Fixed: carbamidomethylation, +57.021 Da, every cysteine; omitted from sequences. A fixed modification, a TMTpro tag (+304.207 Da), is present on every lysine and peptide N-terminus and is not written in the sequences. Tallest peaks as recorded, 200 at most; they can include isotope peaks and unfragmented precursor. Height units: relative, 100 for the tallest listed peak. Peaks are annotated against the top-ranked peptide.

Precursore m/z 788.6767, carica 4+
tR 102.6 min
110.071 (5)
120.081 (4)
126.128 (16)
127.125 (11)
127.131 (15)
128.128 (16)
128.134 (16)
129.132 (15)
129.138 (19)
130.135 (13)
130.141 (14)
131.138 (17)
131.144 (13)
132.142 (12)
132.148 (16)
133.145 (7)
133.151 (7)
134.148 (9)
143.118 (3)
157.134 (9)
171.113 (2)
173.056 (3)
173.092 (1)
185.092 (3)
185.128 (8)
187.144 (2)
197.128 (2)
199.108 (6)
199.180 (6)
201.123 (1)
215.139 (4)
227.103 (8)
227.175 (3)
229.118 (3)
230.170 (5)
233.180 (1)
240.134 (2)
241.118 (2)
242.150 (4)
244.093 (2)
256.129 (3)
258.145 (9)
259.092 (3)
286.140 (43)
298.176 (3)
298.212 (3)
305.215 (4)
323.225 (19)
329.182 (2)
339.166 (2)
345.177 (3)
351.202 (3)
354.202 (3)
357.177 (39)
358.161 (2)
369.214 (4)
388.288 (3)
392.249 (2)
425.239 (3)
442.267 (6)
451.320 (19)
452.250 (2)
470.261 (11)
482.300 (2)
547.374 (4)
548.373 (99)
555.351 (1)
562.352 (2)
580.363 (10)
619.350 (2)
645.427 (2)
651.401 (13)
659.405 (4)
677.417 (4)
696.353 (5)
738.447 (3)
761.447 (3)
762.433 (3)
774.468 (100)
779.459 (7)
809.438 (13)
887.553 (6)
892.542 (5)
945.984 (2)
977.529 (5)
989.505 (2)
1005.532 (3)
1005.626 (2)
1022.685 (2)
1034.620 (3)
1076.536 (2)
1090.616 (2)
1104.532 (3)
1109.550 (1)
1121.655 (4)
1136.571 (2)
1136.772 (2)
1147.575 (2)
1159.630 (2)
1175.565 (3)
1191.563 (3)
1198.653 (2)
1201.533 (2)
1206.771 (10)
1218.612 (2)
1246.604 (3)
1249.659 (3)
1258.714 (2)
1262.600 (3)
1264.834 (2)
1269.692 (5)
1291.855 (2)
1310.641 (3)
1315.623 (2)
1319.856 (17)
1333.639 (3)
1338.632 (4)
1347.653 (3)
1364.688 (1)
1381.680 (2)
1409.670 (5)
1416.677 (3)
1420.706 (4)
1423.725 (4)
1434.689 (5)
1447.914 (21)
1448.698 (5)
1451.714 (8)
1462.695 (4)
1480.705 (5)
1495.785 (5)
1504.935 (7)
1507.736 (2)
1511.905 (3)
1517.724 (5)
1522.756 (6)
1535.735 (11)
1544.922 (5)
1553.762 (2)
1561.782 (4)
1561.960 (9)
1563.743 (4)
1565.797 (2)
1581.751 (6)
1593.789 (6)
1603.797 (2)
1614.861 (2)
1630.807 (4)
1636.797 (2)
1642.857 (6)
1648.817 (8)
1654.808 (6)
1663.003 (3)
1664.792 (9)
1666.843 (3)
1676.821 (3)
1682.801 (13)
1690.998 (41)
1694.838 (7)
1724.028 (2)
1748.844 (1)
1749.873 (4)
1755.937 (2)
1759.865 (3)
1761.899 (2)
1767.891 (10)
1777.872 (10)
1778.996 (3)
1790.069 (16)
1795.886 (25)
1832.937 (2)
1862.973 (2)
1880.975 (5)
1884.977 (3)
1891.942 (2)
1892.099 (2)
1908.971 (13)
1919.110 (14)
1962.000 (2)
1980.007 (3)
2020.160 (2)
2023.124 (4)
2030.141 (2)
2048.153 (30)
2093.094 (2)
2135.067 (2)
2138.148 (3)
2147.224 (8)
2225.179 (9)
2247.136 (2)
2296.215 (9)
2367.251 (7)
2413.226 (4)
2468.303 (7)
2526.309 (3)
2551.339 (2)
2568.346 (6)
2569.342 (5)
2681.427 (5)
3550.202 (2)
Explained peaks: 451.320 -> y(1)+ +K | 548.373 -> y(2)+ +P | 677.417 -> y(3)+ +E | 1034.620 -> y(6)+ +FIP | 1121.655 -> y(7)+ +S | 1258.714 -> y(8)+ +H | 774.468 -> b(5)+ | 887.553 -> b(6)+ +I | 659.405 -> y(3)-H2O+ | 2247.136 -> b(19)-H2O+ | 392.249 -> a(1)+ | 562.352 -> a(3)+ | 242.150 -> internal-GIA | 298.212 -> internal-IAI | 345.177 -> internal-TTAA | 110.071 -> immonium H | 120.081 -> immonium F | 305.215 -> cleaved tag | 126.128 -> reporter ion | 127.125 -> reporter ion | 127.131 -> reporter ion | 128.128 -> reporter ion | 128.134 -> reporter ion | 129.132 -> reporter ion | 129.138 -> reporter ion | 130.135 -> reporter ion | 130.141 -> reporter ion | 131.138 -> reporter ion | 131.144 -> reporter ion | 132.142 -> reporter ion | 132.148 -> reporter ion | 133.145 -> reporter ion | 133.151 -> reporter ion | 134.148 -> reporter ion
Sequence: DGIAIITTAASDMLSEHSFIPEPK - strong, 90%
Modifications: only the fixed ones
Molecular formula: C128[13C]14H229N29[15N]4O44S
Mass error: +0.3 ppm
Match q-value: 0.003
From protein: Glutamate receptor ionotropic, NMDA 2B (Grin2b, Q00960)
Position in protein: 295-318
Taxon: Rattus norvegicus
Neutral mass: 3150.678 Da
Order not shown by the fragments: D1-I5, T7-E16, F19-P21
Likely interfering peptide: KLENLLQGGEVEEVILQAEK, charge 4, m/z 788.72; its peaks: 580.363 -> y(2)+ | 651.401 -> y(3)+ | 779.459 -> y(4)+ | 892.542 -> y(5)+ | 1005.626 -> y(6)+ | 1206.771 -> b(5)+ | 1319.856 -> b(6)+ | 1447.914 -> b(7)+ | 1504.935 -> b(8)+ | 1561.960 -> b(9)+ | 1690.998 -> b(10)+ | 1790.069 -> b(11)+ | 1919.110 -> b(12)+ | 2048.153 -> b(13)+ | 2147.224 -> b(14)+

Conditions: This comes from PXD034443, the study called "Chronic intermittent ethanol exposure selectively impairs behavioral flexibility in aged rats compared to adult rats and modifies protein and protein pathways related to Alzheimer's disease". Species of origin: Rattus norvegicus. Protease for the digest: trypsin. The instrument was Q Exactive HF.